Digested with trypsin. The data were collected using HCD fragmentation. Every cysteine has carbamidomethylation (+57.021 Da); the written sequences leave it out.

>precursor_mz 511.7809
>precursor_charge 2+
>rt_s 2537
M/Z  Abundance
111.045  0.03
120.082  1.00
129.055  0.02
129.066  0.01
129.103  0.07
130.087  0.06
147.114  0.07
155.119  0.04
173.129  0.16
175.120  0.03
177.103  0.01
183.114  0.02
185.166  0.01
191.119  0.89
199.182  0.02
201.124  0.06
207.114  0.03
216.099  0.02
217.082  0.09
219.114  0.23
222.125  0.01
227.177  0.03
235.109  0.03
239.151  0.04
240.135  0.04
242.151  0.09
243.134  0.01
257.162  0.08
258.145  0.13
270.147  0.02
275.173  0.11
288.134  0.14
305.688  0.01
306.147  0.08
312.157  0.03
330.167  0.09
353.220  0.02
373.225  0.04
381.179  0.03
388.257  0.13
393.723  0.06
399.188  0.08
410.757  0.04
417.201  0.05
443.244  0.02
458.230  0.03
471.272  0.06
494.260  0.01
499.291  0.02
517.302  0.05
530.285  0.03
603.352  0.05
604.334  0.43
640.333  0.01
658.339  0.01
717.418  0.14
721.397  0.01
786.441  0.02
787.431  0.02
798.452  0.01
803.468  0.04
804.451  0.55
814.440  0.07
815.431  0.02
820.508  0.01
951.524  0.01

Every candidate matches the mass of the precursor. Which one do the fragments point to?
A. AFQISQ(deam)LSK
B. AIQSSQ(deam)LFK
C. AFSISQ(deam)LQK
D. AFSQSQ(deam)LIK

The answer is AFSISQ(deam)LQK, option C. Compare the matched b and y ions: 4 for A, 2 for B, 10 for C and 6 for D.

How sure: 0.99
Labelled peaks:
* 120.082 = imm. F
* 129.103 = y1-H2O
* 130.087 = y1-NH3
* 147.114 = y1
* 173.129 = internal-SI-CO
* 183.114 = internal-SI-H2O
* 191.119 = a2
* 201.124 = internal-SI
* 207.114 = internal-FS-CO
* 217.082 = internal-SQ(deam)
* 219.114 = b2
* 235.109 = internal-FS
* 242.151 = internal-LQ
* 243.134 = internal-Q(deam)L
* 257.162 = y2-H2O
* 258.145 = y2-NH3
* 275.173 = y2
* 288.134 = b3-H2O
* 306.147 = b3
* 312.157 = internal-ISQ(deam)-H2O
* 330.167 = internal-ISQ(deam)
* 388.257 = y3
* 393.723 = y7-H2O++
* 417.201 = internal-SISQ(deam)
* 458.230 = internal-SQ(deam)LQ
* 499.291 = y4-H2O
* 517.302 = y4
* 604.334 = y5
* 717.418 = y6
* 786.441 = y7-H2O
* 787.431 = y7-NH3
* 804.451 = y7
* 951.524 = y8